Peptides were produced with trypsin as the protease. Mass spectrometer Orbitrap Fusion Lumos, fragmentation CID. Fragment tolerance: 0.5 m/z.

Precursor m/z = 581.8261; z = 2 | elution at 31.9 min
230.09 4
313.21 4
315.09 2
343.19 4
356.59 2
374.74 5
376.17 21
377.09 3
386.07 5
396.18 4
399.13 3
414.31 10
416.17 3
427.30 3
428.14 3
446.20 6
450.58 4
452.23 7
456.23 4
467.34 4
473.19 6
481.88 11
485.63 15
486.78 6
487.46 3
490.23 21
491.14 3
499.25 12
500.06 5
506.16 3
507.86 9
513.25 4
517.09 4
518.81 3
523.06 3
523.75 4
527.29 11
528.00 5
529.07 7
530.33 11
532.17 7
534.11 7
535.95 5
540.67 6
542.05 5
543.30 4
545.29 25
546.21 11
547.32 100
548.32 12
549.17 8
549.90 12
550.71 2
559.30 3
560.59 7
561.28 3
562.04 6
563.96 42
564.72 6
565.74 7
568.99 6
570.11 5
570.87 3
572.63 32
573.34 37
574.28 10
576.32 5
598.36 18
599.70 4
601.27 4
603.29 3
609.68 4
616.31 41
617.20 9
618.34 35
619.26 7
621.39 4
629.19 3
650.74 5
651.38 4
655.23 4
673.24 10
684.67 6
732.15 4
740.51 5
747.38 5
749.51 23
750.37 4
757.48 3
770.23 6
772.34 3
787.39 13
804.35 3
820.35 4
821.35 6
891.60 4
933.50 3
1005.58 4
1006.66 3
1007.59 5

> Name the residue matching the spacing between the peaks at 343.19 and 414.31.
The gap comes to 71.12. The residue that fits is alanine (A), residue mass 71.04.

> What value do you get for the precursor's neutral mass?
The neutral mass is 1161.638 Da, from (m/z − 1.00728) × 2.

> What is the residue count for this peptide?
It has 10 residues.

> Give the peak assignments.
343.19 is b4; 376.17 is y1; 377.09 is y1 isotope; 396.18 is b5-18; 414.31 is b5; 481.88 is y8^2+; 490.23 is y2; 491.14 is y2 isotope; 527.29 is b6-18; 530.33 is y3-17; 545.29 is b6; 546.21 is b6 isotope; 547.32 is y3; 548.32 is y3 isotope; 572.63 is precursor-18^2+; 598.36 is b7-18; 616.31 is b7; 617.20 is b7 isotope; 618.34 is y4; 619.26 is y4 isotope; 673.24 is b8; 749.51 is y5; 750.37 is y5 isotope; 787.39 is b9; 820.35 is y6

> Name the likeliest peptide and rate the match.
VTAAAMAGNK[TMT6plex]
Posterior probability: 0.99
Other candidates: nothing close

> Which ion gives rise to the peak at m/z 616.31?
m/z 616.31 represents b7, namely the first 7 residues (VTAAAMA), charge 1+.

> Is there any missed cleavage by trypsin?
Zero.